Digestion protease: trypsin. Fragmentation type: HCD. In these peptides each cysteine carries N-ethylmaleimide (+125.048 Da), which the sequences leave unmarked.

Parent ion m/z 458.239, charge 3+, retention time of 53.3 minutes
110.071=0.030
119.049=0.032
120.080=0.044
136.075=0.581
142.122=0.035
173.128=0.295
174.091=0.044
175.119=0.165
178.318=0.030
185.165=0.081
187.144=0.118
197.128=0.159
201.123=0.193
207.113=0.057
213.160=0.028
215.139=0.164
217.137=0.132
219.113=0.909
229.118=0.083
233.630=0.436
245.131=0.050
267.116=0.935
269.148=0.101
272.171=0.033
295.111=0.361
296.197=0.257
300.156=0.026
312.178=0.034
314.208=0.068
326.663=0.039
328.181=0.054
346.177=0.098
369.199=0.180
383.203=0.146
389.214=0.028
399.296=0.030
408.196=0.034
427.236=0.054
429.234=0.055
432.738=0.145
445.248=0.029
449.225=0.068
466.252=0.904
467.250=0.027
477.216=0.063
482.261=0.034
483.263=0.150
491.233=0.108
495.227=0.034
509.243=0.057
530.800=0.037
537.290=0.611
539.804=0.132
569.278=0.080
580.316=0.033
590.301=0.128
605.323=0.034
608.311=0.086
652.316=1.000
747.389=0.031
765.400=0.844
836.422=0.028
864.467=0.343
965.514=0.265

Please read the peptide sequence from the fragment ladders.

The neutral mass is 1371.695 Da for the 3+ precursor at m/z 458.239.

The y series goes from the C-terminus, and its starting value is water plus a proton (19.018):
y1 175.119: +156.101 = R
y2 312.178: +137.059 = H
y3 369.199: +57.021 = G
y4 466.252: +97.053 = P
y5 537.290: +71.038 = A
y6 652.316: +115.026 = D
y7 765.400: +113.084 = L/I
y8 864.467: +99.067 = V
y9 965.514: +101.047 = T
How far from the last y ion to MH+? 407.19 = a stretch of undetermined residues

The b ions, taken from the N-terminus, build up from a proton (1.007):
b2 295.111: +294.104 = a gap (could be F + M(+15.99), or M + Y, in either order)
b3 408.196: +113.085 = L/I
b4 509.243: +101.047 = T
b5 608.311: +99.068 = V
b7 836.422: +228.111 = a gap (could be D + L/I, or E + V, or M + P, in either order)

Together the steps give <gap 294.104>LTVLDAPGHR, with each open stretch written as its mass. Leu and Ile weigh the same, so both are written L.

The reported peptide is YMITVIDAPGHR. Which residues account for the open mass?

- YM: calculated 294.104, observed 294.104
The whole peptide comes to 1371.697 Da, against 1371.695 measured.

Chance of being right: 0.99
Annotated peaks:
| m/z | ion |
|---|---|
| 110.071 | immonium H |
| 136.075 | immonium Y |
| 173.128 | internal TV-CO |
| 175.119 | y1 |
| 185.165 | internal VI-CO |
| 187.144 | internal IT-CO |
| 197.128 | internal IT-H2O |
| 201.123 | internal TV |
| 213.160 | internal VI |
| 215.139 | internal IT |
| 217.137 | internal MI-CO |
| 229.118 | internal ID |
| 233.630 | y4^2+ |
| 245.131 | internal MI |
| 267.116 | a2 |
| 269.148 | y5^2+ |
| 295.111 | b2 |
| 296.197 | internal ITV-H2O |
| 300.156 | internal IDA |
| 312.178 | y2 |
| 314.208 | internal ITV |
| 326.663 | y6^2+ |
| 346.177 | internal MIT |
| 369.199 | y3 |
| 383.203 | y7^2+ |
| 408.196 | b3 |
| 429.234 | internal TVID |
| 432.738 | y8^2+ |
| 445.248 | internal MITV |
| 449.225 | y4-NH3 |
| 466.252 | y4 |
| 483.263 | y9^2+ |
| 491.233 | b4-H2O |
| 509.243 | b4 |
| 530.800 | y10-H2O^2+ |
| 537.290 | y5 |
| 539.804 | y10^2+ |
| 580.316 | a5 |
| 590.301 | b5-H2O |
| 605.323 | y11^2+ |
| 608.311 | b5 |
| 652.316 | y6 |
| 747.389 | y7-H2O |
| 765.400 | y7 |
| 836.422 | b7 |
| 864.467 | y8 |
| 965.514 | y9 |